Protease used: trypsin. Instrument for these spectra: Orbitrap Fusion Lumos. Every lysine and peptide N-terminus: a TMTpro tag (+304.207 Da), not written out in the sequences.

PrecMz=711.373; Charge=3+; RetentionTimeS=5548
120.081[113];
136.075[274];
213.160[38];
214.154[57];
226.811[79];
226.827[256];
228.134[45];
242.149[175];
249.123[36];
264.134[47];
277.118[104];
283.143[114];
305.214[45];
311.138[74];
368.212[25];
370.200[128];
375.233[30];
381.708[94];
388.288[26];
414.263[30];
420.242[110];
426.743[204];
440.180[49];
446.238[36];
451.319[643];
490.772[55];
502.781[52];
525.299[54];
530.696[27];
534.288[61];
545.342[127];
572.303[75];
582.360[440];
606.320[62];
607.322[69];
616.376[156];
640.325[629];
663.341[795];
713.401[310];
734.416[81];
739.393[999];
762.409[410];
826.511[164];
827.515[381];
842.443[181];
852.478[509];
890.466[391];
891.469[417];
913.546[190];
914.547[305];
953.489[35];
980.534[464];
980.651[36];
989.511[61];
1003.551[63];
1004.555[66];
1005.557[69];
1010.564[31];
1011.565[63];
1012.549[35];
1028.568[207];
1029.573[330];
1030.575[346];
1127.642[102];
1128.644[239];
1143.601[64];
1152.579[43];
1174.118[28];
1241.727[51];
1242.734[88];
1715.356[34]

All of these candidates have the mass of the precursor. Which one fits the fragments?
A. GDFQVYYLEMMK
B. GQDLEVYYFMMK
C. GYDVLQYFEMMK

Choice C, GYDVLQYFEMMK. Tally of matched b and y ions: 4 for A, 3 for B and 12 for C.

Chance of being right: 0.99
Labelled peaks:
451.32,y1
582.36,y2
713.40,y3
842.44,y4
989.51,y5
1152.58,y6
525.30,b2
640.33,b3
739.39,b4
852.48,b5
980.53,b6
1143.60,b7
440.18,internal YFE
120.08,immonium F
136.08,immonium Y
305.21,intact tag
Probable co-eluting peptide: DWGVQIVDSPLAGLLSR/3 at m/z 710.73, with y3 375.23, y5 545.34, b2 606.32, y6 616.38, b3 663.34, b4 762.41, y8 826.51, b5 890.47, y9 913.55, b6 1003.55, y10 1028.57, y11 1127.64